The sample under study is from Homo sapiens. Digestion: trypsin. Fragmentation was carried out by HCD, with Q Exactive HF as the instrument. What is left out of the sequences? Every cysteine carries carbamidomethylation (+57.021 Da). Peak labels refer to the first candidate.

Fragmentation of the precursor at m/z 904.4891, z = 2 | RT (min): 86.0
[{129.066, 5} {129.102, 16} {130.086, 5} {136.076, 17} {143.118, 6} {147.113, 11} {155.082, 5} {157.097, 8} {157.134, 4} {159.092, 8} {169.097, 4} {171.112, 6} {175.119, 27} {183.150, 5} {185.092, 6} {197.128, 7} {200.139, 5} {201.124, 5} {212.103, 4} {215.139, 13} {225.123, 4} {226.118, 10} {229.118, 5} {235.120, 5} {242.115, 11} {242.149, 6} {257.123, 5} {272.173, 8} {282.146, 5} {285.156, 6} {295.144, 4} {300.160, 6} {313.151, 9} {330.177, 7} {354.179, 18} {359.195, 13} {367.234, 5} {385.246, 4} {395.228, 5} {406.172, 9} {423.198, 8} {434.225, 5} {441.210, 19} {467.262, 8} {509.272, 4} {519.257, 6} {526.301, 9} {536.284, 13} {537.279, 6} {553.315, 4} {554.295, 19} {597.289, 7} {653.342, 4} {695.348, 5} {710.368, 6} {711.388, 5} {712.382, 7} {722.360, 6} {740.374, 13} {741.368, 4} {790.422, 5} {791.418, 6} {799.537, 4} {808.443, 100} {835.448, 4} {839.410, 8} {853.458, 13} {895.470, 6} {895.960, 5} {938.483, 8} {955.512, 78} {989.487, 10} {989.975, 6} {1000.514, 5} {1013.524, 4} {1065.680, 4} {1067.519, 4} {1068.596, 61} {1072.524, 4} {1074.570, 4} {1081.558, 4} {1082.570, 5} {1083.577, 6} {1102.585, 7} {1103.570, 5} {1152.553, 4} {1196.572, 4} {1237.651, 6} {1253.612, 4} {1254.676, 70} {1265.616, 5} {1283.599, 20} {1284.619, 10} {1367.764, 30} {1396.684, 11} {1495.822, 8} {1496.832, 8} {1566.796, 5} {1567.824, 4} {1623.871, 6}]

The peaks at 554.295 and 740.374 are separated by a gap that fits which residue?
Gap: 186.079 | Match: tryptophan (W) | Residue mass: 186.079

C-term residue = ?
R, arginine.

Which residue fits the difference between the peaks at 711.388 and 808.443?
They sit 97.055 apart, and that matches proline (P) (residue mass 97.053).

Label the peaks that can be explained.
175.119 [y(1)] | 553.315 [y(5)] | 711.388 [y(7)] | 808.443 [y(8)] | 955.512 [y(9)] | 1068.596 [y(10)] | 1254.676 [y(11)] | 1367.764 [y(12)] | 1495.822 [y(13)] | 1623.871 [y(15)] | 185.092 [b(2)] | 242.115 [b(3)] | 313.151 [b(4)] | 441.210 [b(5)] | 554.295 [b(6)] | 740.374 [b(7)] | 853.458 [b(8)] | 791.418 [y(8)-NH3] | 938.483 [y(9)-NH3] | 295.144 [b(4)-H2O] | 423.198 [b(5)-H2O] | 536.284 [b(6)-H2O] | 722.360 [b(7)-H2O] | 835.448 [b(8)-H2O] | 157.097 [a(2)] | 285.156 [a(4)] | 526.301 [a(6)] | 712.382 [a(7)] | 895.470 [precursor-H2O 2+] | 129.066 [internal GA] | 143.118 [internal GL-CO] | 155.082 [internal PG] | 171.112 [internal GL] | 226.118 [internal PGA] | 242.149 [internal QL] | 257.123 [internal GAQ] | 354.179 [internal PGAQ] | 467.262 [internal PGAQL] | 653.342 [internal PGAQLW] | 159.092 [imm. W] | 1496.832 [y(13) M+1]

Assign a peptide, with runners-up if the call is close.
SPGAQLWLFPSAAGLHR
Estimated probability: 0.99

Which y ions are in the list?
y1, y5, y7, y8, y9, y10, y11, y12, y13 and y15.